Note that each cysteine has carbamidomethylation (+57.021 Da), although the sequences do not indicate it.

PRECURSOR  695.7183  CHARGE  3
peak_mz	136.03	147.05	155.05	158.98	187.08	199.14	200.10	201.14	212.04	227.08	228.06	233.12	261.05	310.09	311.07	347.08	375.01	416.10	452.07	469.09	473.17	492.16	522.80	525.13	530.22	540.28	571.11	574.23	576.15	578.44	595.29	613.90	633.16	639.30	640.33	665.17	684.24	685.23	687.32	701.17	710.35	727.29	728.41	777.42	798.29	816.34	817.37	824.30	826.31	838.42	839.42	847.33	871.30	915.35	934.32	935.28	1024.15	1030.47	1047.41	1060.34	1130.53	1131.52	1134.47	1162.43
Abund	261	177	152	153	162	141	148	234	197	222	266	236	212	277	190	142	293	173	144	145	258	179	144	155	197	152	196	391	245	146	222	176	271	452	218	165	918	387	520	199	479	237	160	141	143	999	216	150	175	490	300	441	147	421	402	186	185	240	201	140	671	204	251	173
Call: KLNLAVAQLSISYPNYYK (confidence 99%)
Modifications: none
Elemental formula: C98H153N23O27
Theoretical neutral mass: 2084.1306 Da
Error: +1.2 ppm
Share of listed intensity explained: 37%
Source protein: DUF2808 domain-containing protein (Tery_4706, Q10VQ5)
Protein positions: 100-117
Precursor neutral mass: 2084.133 Da
Order taken from the database: K1-L4, P14-N15
Identified fragments: imm(Y) 136.03 | y1 147.05 | y2 310.09 | b4 469.09 | y3 473.17 | b5 540.28 | b11(2+) 576.15 | b6 639.30 | b6 M+1 640.33 | y5 684.24 | y5 M+1 685.23 | b7 710.35 | b8 838.42 | b8 M+1 839.42 | y6 847.33 | y7 934.32 | y7 M+1 935.28 | y8 1047.41 | y9 1134.47

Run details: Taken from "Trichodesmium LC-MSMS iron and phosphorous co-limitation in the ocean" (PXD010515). Species sampled: Trichodesmium erythraeum IMS101. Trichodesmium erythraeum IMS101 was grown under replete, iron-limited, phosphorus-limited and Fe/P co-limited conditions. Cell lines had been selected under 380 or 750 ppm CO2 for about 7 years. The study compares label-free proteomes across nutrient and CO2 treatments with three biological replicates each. Digestion enzyme: trypsin. The instrument was Orbitrap Fusion. Expect fragment mass errors of up to 0.5 m/z.